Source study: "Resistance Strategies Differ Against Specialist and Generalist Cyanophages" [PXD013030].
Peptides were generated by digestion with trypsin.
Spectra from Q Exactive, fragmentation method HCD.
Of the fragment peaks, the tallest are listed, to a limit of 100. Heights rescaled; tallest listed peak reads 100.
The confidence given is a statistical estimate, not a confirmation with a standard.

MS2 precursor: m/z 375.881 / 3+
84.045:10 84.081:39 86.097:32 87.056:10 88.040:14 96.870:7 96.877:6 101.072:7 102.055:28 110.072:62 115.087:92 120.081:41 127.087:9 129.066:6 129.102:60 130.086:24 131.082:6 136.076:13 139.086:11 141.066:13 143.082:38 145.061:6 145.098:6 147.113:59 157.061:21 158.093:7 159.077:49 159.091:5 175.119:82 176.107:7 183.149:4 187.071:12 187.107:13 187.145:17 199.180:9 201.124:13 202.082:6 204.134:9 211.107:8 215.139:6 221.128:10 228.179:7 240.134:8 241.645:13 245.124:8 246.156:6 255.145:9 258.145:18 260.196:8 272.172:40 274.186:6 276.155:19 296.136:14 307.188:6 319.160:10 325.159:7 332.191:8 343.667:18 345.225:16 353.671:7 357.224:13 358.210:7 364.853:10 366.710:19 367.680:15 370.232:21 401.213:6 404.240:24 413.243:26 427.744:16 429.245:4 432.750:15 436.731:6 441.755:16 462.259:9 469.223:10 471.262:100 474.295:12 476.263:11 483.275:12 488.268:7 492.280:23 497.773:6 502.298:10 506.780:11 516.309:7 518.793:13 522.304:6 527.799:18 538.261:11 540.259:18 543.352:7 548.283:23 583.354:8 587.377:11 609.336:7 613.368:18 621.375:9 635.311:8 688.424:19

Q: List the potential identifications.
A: AATGHTIVVEK (confidence 0.99)

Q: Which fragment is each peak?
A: {"84.045": "imm(E-H2O)", "84.081": "imm(K-NH3)", "86.097": "imm(L/I)", "102.055": "imm(E)", "110.072": "imm(H)", "115.087": "a2", "129.102": "y1-H2O", "130.086": "y1-NH3", "143.082": "b2", "147.113": "y1", "258.145": "y2-H2O", "276.155": "y2", "296.136": "int(TGH)", "404.240": "y7-H2O 2+", "413.243": "y7 2+", "432.750": "y8-H2O 2+", "441.755": "y8 2+", "474.295": "y4", "483.275": "y9-H2O 2+", "492.280": "y9 2+", "518.793": "y10-H2O 2+", "527.799": "y10 2+", "587.377": "y5", "688.424": "y6"}

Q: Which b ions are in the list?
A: b2.

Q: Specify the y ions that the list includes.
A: y1, y2, y4, y5, y6, y7, y8, y9 and y10.

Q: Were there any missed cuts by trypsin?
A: Missed sites: 0.